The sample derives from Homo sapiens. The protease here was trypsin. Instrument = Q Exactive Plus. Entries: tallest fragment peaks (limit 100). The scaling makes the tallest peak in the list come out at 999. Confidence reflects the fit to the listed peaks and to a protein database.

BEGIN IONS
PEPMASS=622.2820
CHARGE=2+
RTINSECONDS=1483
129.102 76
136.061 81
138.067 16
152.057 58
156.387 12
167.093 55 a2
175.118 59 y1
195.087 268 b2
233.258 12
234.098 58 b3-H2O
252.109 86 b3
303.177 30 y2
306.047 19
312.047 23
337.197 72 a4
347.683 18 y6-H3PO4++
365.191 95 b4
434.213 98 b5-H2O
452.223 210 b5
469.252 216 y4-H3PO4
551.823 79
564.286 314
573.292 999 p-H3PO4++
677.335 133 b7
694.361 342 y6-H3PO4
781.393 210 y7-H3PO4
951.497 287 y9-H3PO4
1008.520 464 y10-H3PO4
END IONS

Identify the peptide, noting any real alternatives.
HGGLSPQPS(+79.97)QR
Reliability: very strong, 99%